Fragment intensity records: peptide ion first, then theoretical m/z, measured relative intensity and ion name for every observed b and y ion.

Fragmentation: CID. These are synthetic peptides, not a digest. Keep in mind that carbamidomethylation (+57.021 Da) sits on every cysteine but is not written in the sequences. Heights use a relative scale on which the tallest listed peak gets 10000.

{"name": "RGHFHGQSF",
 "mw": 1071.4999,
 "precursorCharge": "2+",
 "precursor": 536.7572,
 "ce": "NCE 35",
 "mz_array": [166.086,214.130,253.118,318.162,346.672,351.189,381.177,410.702,438.198,454.218,458.707,498.257,575.257,635.316,692.338,722.326,820.396,859.385],
 "intensity_array": [300,400,1000,600,1100,1300,300,10000,400,4800,2900,3999,2700,6602,1500,1000,800,500],
 "label": ["y1+","b2+","y2+","b5++","b6++","b3+","y3+","b7++","y4+","b8++","y8++","b4+","y5+","b5+","b6+","y6+","b7+","y7+"]}

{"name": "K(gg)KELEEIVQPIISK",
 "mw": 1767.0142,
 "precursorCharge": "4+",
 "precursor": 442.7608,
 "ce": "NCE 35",
 "mz_array": [147.113,234.145,279.186,328.850,343.216,347.229,361.873,371.240,392.750,404.559,460.313,474.605,492.772,509.299,512.299,513.813,542.306,557.366,578.335,606.335,613.367,654.862,685.424,711.404,984.536],
 "intensity_array": [100,300,4900,200,300,3301,1200,200,100,8701,600,2400,5400,200,200,200,8101,10000,100,5200,100,900,500,200,100],
 "label": ["y1+","y2+","y5++","b7+++","y6++","y3+","b8+++","b2+","y7++","b9+++","y4+","b11+++","b7++","y13+++","b12+++","y9++","b8++","y5+","y10++","b9++","b4+","b10++","y6+","b11++","b7+"]}

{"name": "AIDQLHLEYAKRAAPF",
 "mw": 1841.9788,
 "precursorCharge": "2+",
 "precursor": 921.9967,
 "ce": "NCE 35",
 "mz_array": [428.214,541.298,561.314,641.843,651.851,678.357,689.409,708.393,719.894,755.412,760.446,772.423,791.441,829.936,839.457,886.478,923.510,1052.552,1083.547,1154.584,1165.636,1282.679,1302.695,1415.779,1509.817,1580.854,1658.865],
 "intensity_array": [300,200,600,200,600,900,500,200,200,400,700,1300,10000,2800,800,100,100,1801,500,600,1700,300,1700,200,100,600,100],
 "label": ["b4+","b5+","y5+","b11++","y11++","b6+","y6+","y12++","b12++","b13++","y7+","y13++","b7+","y14++","b15++","y15++","y8+","y9+","b9+","b10+","y10+","b11+","y11+","y12+","b13+","b14+","y14+"]}

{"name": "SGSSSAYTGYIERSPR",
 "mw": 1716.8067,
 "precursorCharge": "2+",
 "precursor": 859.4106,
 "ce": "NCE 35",
 "mz_array": [272.172,319.125,359.204,406.157,477.194,489.262,515.305,539.786,621.317,640.257,644.347,656.836,680.312,700.352,723.828,741.305,743.868,757.432,772.355,787.384,798.326,815.895,920.495,961.390,977.516,1074.474,1078.564,1203.516,1241.627,1312.664,1359.618,1399.696,1446.650,1543.702],
 "intensity_array": [1740,435,4131,1740,217,1305,10000,1740,2391,652,1305,3479,652,3044,652,2174,1740,1087,870,3044,1522,3044,870,5000,1522,1522,2391,1957,1305,435,4131,217,3696,1305],
 "label": ["y2+","b4+","y3+","b5+","b6+","y8++","y4+","y9++","y10++","b7+","y5+","y11++","b13++","y12++","b14++","b8+","y13++","y6+","b15++","y14++","b9+","y15++","y7+","b10+","y8+","b11+","y9+","b12+","y10+","y11+","b13+","y12+","b14+","b15+"]}

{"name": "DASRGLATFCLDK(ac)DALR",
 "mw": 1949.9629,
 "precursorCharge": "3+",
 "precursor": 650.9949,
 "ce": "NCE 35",
 "mz_array": [274.103,288.203,300.659,322.690,359.240,380.203,386.701,430.204,436.745,460.235,474.267,487.226,516.761,540.251,590.295,596.793,600.310,640.819,644.373,671.347,676.337,732.879,739.359,759.400,761.390,772.395,796.872,832.391,839.441,872.484,882.957,888.933,918.475,919.463,1032.514,1079.494,1179.583,1192.578,1307.605],
 "intensity_array": [300,2900,100,400,2000,1600,200,400,3701,1700,5200,200,4399,4299,3301,5000,1801,2000,4099,2400,1600,100,3401,10000,400,3201,2900,7598,300,6299,900,7700,200,3301,3401,1801,500,1100,300],
 "label": ["b3+","y2+","b6++","y5++","y3+","y6++","b8++","b4+","y7++","b9++","y4+","b5+","y8++","b10++","y9++","b11++","b6+","y10++","y5+","b7+","y11++","y12++","b13++","y6+","y13++","b8+","b14++","b15++","y14++","y7+","y15++","b16++","y16++","b9+","y8+","b10+","y9+","b11+","b12+"]}

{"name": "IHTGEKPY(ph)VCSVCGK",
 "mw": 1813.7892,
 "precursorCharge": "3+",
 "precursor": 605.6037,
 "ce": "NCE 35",
 "mz_array": [204.134,251.150,333.682,352.198,355.652,364.165,463.233,503.723,538.262,550.265,553.258,575.227,633.273,639.275,666.357,676.789,703.796,710.296,732.307,782.830,806.338,809.364,834.849,851.360,1149.447],
 "intensity_array": [200,3301,600,400,200,400,200,200,400,500,500,3899,200,1300,600,200,100,500,4199,10000,200,200,300,400,1000],
 "label": ["y2+","b2+","b6++","b3+","y6++","y3+","y4+","b8++","b5+","y5+","b9++","y9++","b10++","y10++","b6+","b11++","y11++","y6+","y12++","y13++","b13++","y7+","b14++","y14++","y9+"]}

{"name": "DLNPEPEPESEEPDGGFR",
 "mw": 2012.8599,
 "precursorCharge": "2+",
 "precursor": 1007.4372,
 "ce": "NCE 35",
 "mz_array": [343.161,379.209,436.230,440.214,551.257,569.257,610.265,648.310,723.313,777.353,787.834,795.352,836.360,892.405,893.382,906.395,949.924,993.427,1021.447,1108.479,1122.470,1219.523,1237.522,1348.565,1366.564,1445.618,1463.617,1574.661,1578.644,1635.666,1671.713],
 "intensity_array": [300,100,800,100,400,600,200,2300,1801,6201,2700,800,10000,1100,3101,4199,1000,700,300,700,6699,2600,1500,600,1200,4800,100,1000,200,100,500],
 "label": ["b3+","y3+","y4+","b4+","y5+","b5+","y11++","y6+","y13++","y7+","y14++","b7+","y15++","b8+","y16++","y8+","y17++","y9+","b9+","b10+","y10+","y11+","b11+","y12+","b12+","y13+","b13+","y14+","b14+","b15+","y15+"]}

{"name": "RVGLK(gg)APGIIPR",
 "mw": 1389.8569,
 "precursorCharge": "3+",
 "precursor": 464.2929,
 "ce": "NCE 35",
 "mz_array": [256.177,272.172,313.198,326.711,334.714,362.229,370.232,385.256,418.759,426.282,447.269,483.298,498.340,503.811,555.361,560.353,652.414,668.420,723.451,739.457],
 "intensity_array": [500,600,300,10000,1000,800,5400,1100,1500,6899,1000,200,800,1300,1500,800,7500,600,600,4399],
 "label": ["b2+","y2+","b3+","y6++","b5++","y7++","b6++","y3+","b7++","b4+","b8++","y8++","y4+","b9++","y5+","b10++","y6+","b5+","y7+","b6+"]}

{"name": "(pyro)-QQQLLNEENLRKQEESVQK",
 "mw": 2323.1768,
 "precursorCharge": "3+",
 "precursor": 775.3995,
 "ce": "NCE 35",
 "mz_array": [240.098,368.156,461.272,481.241,566.309,590.314,594.325,622.852,679.873,719.357,744.394,803.421,808.916,837.410,847.416,865.937,867.942,922.479,932.463,975.511,979.021,1025.514,1043.050,1080.496,1089.543,1193.580,1349.681],
 "intensity_array": [600,3999,400,1899,400,400,400,300,1000,300,1400,100,1000,300,300,10000,300,8999,400,200,3301,300,600,200,700,200,100],
 "label": ["b2+","b3+","y4+","b4+","y9++","y5+","b5+","y10++","y11++","y6+","y12++","b13++","y13++","b7+","y7+","y14++","b14++","y15++","b15++","y8+","y16++","b17++","y17++","b9+","b18++","b10+","b11+"]}